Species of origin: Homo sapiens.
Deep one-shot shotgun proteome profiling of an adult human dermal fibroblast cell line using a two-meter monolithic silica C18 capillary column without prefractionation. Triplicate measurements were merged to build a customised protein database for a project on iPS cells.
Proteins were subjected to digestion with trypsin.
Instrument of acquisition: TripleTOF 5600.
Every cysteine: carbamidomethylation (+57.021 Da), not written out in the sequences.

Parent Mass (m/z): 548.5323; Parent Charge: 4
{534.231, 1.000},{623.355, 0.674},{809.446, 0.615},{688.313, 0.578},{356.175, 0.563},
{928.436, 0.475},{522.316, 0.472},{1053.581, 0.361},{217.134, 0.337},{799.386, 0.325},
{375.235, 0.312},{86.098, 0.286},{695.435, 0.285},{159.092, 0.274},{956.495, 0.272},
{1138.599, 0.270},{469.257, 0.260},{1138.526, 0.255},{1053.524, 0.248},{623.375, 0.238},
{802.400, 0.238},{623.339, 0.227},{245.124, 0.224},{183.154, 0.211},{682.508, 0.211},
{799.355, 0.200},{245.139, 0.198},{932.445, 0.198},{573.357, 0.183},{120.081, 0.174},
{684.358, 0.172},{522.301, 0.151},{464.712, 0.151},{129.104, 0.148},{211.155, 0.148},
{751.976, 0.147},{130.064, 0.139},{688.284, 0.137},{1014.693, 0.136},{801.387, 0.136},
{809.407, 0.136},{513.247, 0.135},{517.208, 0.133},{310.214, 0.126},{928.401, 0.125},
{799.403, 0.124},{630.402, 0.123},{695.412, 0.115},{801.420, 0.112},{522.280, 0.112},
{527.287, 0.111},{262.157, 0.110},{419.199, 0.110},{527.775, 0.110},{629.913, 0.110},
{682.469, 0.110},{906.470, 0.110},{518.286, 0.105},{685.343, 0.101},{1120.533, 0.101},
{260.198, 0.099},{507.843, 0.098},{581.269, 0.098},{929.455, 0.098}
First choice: AFHITNDEPIPFWTFLSR, confident, 99%
Mods: none; Monoisotopic mass: 2190.0898 Da; Precursor error: +4.7 ppm; Species: Homo sapiens; Order not fixed by the main ion series: A1-H3, T5-N6, S17-R18
Peak identities:
y2: 262.157
y3: 375.235
y4: 522.301
y5: 623.355
y6: 809.446
y7: 956.495
y8++: 527.287
b3: 356.175
b4: 469.257
b6: 684.358
b7: 799.386
b8: 928.401
b8++: 464.712
b9++: 513.247
y2-NH3: 245.124
y8-H2O++: 518.286
y10-H2O++: 623.339
y13-H2O++: 802.400
b10-H2O: 1120.533
Imm-L/I: 86.098
Imm-F: 120.081
Imm-W: 159.092